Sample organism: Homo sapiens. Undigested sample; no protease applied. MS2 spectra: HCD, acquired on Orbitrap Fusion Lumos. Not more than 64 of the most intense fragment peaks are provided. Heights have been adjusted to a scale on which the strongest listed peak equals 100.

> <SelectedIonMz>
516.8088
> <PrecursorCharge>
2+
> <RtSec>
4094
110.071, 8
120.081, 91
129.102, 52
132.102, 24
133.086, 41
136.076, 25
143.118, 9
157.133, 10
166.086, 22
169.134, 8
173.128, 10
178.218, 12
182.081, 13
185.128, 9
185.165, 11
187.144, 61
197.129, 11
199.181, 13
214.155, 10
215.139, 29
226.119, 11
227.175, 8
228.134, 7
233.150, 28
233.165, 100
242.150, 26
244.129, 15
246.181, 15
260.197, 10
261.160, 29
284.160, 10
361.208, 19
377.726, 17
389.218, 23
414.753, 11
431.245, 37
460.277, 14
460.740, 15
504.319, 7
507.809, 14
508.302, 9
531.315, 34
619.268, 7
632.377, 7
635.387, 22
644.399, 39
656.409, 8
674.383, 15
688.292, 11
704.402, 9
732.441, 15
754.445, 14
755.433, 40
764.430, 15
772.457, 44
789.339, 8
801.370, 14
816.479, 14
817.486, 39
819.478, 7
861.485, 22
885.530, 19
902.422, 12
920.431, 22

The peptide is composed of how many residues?
9 residues long.

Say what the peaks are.
F immonium at 120.08 | a2 at 233.17 | y2 at 246.18 | b2 at 261.16 | y3 at 361.21 | y7-H2O²⁺ at 377.73 | b3 at 389.22 | y4 at 460.28 | precursor-H2O²⁺ at 507.81 | y5 at 531.32 | y6 at 644.40 | y7-H2O at 754.45 | y7-NH3 at 755.43 | y7 at 772.46

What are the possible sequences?
FLQLAVDKV (99%)

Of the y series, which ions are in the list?
y2, y3, y4, y5, y6 and y7.

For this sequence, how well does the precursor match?
Since the calculated m/z is 516.8080, the error works out to +1.5 ppm.

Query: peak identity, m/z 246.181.
At m/z 246.181 the ion is y2, which denotes the last 2 residues (KV), charge 1+.

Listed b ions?
b2 and b3.